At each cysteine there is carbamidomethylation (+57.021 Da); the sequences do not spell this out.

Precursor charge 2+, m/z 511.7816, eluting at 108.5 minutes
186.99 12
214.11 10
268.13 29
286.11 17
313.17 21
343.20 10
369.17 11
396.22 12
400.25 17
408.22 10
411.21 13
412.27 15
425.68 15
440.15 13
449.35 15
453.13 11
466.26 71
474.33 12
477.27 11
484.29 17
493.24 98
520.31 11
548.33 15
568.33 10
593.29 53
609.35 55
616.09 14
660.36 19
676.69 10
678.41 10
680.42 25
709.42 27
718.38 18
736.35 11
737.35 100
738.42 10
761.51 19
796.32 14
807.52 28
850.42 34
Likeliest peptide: ATIGADFLSK
Certainty: 99%
Calculated monoisotopic mass: 1021.5444 Da; Mass error: +4.1 ppm; Matched intensity: 36%; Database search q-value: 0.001; Precursor neutral mass: 1021.549 Da
Ions assigned: {"268.13": "b3-H2O", "286.11": "b3", "343.20": "b4", "369.17": "y7^2", "396.22": "b5-H2O", "425.68": "y8^2", "477.27": "y4-NH3", "609.35": "y5", "680.42": "y6", "737.35": "y7", "738.42": "y7 M+1", "850.42": "y8"}

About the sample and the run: This one is from Leishmania donovani. Experimental condition: strain: HU3; material: promastigote cells; time: mid-logarithmic growth phase; medium: RPMI with 10% fetal bovine serum and hemin. Proteolysis was carried out with trypsin. Data were collected on LTQ Orbitrap Velos. Low-resolution MS/MS; allow 0.5 m/z on fragment masses.